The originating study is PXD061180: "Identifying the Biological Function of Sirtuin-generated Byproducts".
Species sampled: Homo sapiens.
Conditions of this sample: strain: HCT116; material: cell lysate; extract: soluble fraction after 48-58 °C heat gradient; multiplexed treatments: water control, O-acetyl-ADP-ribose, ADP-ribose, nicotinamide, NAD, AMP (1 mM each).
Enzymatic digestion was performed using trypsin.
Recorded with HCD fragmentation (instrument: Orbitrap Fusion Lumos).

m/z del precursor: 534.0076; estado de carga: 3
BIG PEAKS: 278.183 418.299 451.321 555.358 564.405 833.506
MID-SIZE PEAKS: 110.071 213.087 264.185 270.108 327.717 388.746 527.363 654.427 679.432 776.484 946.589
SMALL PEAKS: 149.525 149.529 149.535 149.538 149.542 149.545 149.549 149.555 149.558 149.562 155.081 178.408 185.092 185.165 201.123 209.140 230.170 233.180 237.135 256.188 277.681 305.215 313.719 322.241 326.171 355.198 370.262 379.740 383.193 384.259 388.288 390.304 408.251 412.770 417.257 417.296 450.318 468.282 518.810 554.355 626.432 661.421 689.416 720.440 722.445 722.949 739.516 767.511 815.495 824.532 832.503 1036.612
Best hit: (+304.21)-LHVLGPDLK(+304.21) [confident, 99%]
Chemical formula: C62[13C]14H128N14[15N]4O18 | Theoretical neutral mass: 1599.0005 Da | Mass error: +0.3 ppm | Intensity explained: 87% | Bond coverage: 8 of 8 | From protein: Macrophage-stimulating protein receptor (MST1R, Q04912) | Organism: Homo sapiens | Precursor neutral mass: 1599.001 Da | Order not fixed by the main ion series: none
Matched peaks:
m/z 110.071: immonium H
m/z 155.081: internal GP
m/z 185.092: internal PD-28
m/z 209.140: internal HV-28
m/z 213.087: internal PD
m/z 237.135: internal HV
m/z 270.108: internal GPD
m/z 278.183: b_2^2
m/z 305.215: tag ion
m/z 326.171: internal PDL
m/z 327.717: b_3^2
m/z 379.740: y_4-18^2
m/z 383.193: internal LGPD
m/z 384.259: b_4^2
m/z 388.746: y_4^2
m/z 390.304: a_1
m/z 408.251: y_5-18^2
m/z 412.770: b_5^2
m/z 417.257: y_5^2
m/z 418.299: b_1
m/z 451.321: y_1
m/z 518.810: b_7^2
m/z 527.363: a_2
m/z 555.358: b_2
m/z 564.405: y_2
m/z 626.432: a_3
m/z 654.427: b_3
m/z 661.421: y_3-18
m/z 679.432: y_3
m/z 739.516: a_4
m/z 767.511: b_4
m/z 776.484: y_4
m/z 815.495: y_5-18
m/z 824.532: b_5
m/z 833.506: y_5
m/z 946.589: y_6
m/z 1036.612: b_7